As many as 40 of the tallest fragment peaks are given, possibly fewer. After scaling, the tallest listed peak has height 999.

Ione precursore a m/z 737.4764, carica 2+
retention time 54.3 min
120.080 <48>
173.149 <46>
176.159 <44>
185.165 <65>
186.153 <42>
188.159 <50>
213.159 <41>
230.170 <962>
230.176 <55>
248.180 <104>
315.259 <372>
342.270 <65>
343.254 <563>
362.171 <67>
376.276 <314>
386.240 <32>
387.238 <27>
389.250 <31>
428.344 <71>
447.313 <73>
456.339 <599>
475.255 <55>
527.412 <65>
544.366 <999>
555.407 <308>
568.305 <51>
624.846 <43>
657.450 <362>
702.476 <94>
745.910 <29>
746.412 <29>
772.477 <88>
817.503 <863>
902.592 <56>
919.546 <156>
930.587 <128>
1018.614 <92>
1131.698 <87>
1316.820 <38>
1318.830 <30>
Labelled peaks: 376.276 -> y(1); 447.313 -> y(2); 544.366 -> y(3); 657.450 -> y(4); 772.477 -> y(5); 919.546 -> y(6); 1018.614 -> y(7); 1131.698 -> y(8); 343.254 -> b(1); 456.339 -> b(2); 555.407 -> b(3); 702.476 -> b(4); 817.503 -> b(5); 930.587 -> b(6); 315.259 -> a(1); 428.344 -> a(2); 527.412 -> a(3); 902.592 -> a(6); 185.165 -> int. LV-CO; 213.159 -> int. LV; 362.171 -> int. VFD; 475.255 -> int. LVFD; 120.080 -> imm. F; 230.170 -> tag ion
Putative peptide: [TMT6plex]-ILVFDIPAK[TMT6plex]
Est. probability: 99%
Mods: a TMT 6/10/11-plex tag on the N-terminus and a TMT 6/10/11-plex tag on K9; Molecular formula: C66[13C]8H122N12[15N]2O16; Precursor error: +0.7 ppm; Matched intensity: 90%; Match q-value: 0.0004; Protein: WD repeat domain 54 (Wdr54, D3ZX63); Protein's organism: Rattus norvegicus

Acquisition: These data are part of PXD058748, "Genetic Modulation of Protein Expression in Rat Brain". Sample origin: Rattus norvegicus. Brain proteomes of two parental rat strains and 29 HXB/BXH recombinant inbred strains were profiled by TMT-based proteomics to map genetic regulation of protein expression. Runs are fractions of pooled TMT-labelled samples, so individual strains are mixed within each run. Conditions of this sample: material: whole brain. Proteins were proteolysed with trypsin. MS instrument: Orbitrap Fusion | fragmentation: HCD.